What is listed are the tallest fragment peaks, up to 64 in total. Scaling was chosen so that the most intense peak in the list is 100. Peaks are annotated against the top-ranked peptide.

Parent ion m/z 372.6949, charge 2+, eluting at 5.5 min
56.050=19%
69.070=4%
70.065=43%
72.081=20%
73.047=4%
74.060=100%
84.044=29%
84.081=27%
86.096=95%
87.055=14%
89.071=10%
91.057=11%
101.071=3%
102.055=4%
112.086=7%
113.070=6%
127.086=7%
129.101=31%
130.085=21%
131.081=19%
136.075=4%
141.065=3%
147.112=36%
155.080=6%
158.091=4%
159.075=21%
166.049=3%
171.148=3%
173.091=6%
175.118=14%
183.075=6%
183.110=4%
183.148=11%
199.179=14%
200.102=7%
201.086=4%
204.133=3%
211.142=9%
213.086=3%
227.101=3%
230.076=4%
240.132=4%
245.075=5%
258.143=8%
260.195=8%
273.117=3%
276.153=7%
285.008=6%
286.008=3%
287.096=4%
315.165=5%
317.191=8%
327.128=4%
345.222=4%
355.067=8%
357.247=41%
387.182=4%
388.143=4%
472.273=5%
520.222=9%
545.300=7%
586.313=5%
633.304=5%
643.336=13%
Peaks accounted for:
m/z 147.11: y1 +K
m/z 260.20: y2 +L
m/z 357.25: y3 +P
m/z 472.27: y4 +D
m/z 586.31: y5 +N
m/z 643.34: y6 +G
m/z 159.08: b2 +TG
m/z 273.12: b3 +N
m/z 388.14: b4 +D
m/z 129.10: y1-H2O
m/z 130.09: y1-NH3
m/z 141.07: b2-H2O
m/z 74.06: a1
m/z 131.08: a2
m/z 183.15: internal PL-CO
m/z 211.14: internal PL
m/z 213.09: internal DP
m/z 230.08: internal ND
m/z 287.10: internal GND
m/z 327.13: internal NDP
m/z 70.07: imm(P)
m/z 84.08: imm(K-NH3)
m/z 86.10: imm(L/I)
m/z 87.06: imm(N)
Match: TGNDPLK, probability 99%
Error: -8.2 ppm
Cleavages seen: 6 of 6
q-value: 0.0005
Protein: Small ribosomal subunit protein uS7 (rpsG, A0A0K2G9L3)
Taxon: Nitrospira moscoviensis
Neutral mass: 743.375 Da

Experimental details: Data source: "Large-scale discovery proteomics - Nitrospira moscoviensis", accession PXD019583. This sample is of Nitrospira moscoviensis origin. Conditions of this sample: run type: fraction series; strain: M-1; genome: NZ_CP011801.1; material: cells; medium: NOB mineral salts medium with nitrite; setting: membrane bioreactor, steady state; extract: soluble protein fraction, high pH reversed-phase fractionated; fraction: high pH fraction 1. Protein digestion was performed with trypsin. Instrument used: Q Exactive.